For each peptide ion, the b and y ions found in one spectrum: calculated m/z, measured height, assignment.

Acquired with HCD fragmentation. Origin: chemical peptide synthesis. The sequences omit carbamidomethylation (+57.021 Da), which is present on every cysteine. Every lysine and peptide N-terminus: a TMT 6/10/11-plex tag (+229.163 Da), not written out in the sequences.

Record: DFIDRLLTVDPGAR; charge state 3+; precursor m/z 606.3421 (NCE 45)
[
400.230  100% y4
175.119  24% y1
345.197  13% b1
492.266  13% b2
720.377  12% b4
605.350  9% b3
709.398  9% b10++
438.742  7% b5++
602.350  4% b8++
515.257  3% y5
246.156  2% y2
303.178  2% y3
495.285  2% b6++
551.827  2% b7++
715.373  2% y7
651.885  1% b9++
]

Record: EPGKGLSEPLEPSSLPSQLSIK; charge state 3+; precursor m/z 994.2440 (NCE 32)
[
798.456  100% b11++
1001.619  70% y7
628.866  37% b8++
990.556  24% b15++
733.935  23% b10++
1385.820  23% y11
576.392  22% y3
376.276  20% y1
934.014  19% b14++
359.213  18% b1
693.414  14% y11++
501.313  13% y7++
689.476  12% y4
1256.725  11% b8
677.393  10% b9++
890.498  9% b13++
1595.905  9% b11
489.360  8% y2
1311.760  7% y21++
564.345  6% b7++
846.982  6% b12++
904.567  6% y6
1114.703  5% y8
520.829  4% b6++
817.534  4% y5
863.003  4% y14++
1201.735  4% y9
557.855  3% y8++
1288.767  3% y10
1466.862  3% b10
1725.000  3% y14
435.776  2% b4++
870.545  2% b4
1040.651  2% b6
1127.682  2% b7
1146.628  2% b18++
1203.170  2% b19++
1514.863  2% y12
464.287  1% b5++
1082.599  1% b17++
1303.228  1% b21++
1980.105  1% b15
]

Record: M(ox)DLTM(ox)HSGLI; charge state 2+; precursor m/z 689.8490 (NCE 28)
[
624.302  100% b9++
567.760  59% b8++
539.249  47% b7++
495.733  32% b6++
853.400  16% b5
526.298  14% y5
492.233  11% b2
706.364  9% b4
990.459  8% b6
389.239  5% y4
605.317  4% b3
673.334  4% y6
377.206  3% b1
887.466  3% y8
245.186  2% y2
]

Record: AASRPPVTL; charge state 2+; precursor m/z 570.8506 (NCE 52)
[
372.244  100% b2
301.207  69% b1
526.324  53% y5
459.276  47% b3
233.150  39% y2
429.271  22% y4
132.102  10% y1
308.192  7% b4++
332.218  3% y3
769.457  3% y7
356.719  2% b5++
615.378  2% b4
809.483  2% b6
840.494  2% y8
]

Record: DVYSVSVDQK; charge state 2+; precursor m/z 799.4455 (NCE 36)
[
504.334  100% y2
345.197  67% b1
444.266  48% b2
1094.557  48% b8
805.462  43% y5
694.361  42% b4
607.329  37% b3
619.361  29% y3
793.429  28% b5
376.276  27% y1
991.562  26% y7
1154.625  24% y8
880.461  22% b6
718.430  13% y4
904.530  13% y6
1253.694  12% y9
979.530  7% b7
1222.615  7% b9
]

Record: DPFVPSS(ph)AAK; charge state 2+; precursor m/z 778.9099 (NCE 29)
[
345.197  100% b1
688.387  75% b4
589.318  31% b3
376.276  30% y1
518.350  17% y3
869.433  16% y6
447.313  9% y2
1212.623  7% y9
442.250  4% b2
606.815  3% y9++
435.220  2% y6++
484.754  1% y7++
]